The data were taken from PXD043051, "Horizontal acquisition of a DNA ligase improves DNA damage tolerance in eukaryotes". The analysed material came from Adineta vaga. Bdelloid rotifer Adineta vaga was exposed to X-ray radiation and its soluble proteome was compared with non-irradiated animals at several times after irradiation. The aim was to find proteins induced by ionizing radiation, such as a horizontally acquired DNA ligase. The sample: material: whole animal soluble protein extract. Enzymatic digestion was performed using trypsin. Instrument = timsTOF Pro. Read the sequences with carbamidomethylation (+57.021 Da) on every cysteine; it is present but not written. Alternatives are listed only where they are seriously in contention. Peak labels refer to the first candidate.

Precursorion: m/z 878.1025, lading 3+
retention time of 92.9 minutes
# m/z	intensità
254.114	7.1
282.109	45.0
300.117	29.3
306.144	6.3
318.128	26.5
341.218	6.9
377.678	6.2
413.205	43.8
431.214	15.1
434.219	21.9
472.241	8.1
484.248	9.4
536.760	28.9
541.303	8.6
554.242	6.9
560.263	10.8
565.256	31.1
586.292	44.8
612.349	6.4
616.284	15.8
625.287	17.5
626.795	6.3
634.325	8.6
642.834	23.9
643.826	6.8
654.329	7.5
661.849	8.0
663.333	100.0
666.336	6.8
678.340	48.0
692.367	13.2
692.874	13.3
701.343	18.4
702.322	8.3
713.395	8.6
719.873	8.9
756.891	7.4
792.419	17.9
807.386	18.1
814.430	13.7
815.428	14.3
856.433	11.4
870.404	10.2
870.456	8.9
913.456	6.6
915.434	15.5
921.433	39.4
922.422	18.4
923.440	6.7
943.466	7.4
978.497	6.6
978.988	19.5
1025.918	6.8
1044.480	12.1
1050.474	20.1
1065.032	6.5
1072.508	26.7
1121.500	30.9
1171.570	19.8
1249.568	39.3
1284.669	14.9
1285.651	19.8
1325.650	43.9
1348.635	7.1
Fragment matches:
ion	m/z
y3 +CVR	434.219
y4 +M	565.256
y5 +L	678.340
y6 +E	807.386
y7 +N	921.433
y8 +E	1050.474
y9 +A	1121.500
y10 +Q	1249.568
y10++	625.287
y11 +V	1348.635
b6	701.343
b7 +I	814.430
b8 +E	943.466
b8++	472.241
b9 +E	1072.508
b9++	536.760
b10 +V	1171.570
b10++	586.292
b11 +I	1284.669
b11++	642.834
b12++ +V	692.367
b15++ +QAE	856.433
b16++ +N	913.456
y10-H2O++	616.284
b11-NH3++	634.325
internal IVQ	341.218
b12++ 13C	692.874
b7 13C	815.428
Potential peptides:
  KINCGQIEEVIVQAENELMCVR, 99%
Modified residues: only the fixed ones | Chemical formula: C109H186N32O37S3 | Share of listed intensity explained: 49% | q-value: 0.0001 | Measured neutral mass: 2631.286 Da | Order not fixed by the main ion series: K1-Q6, C20-R22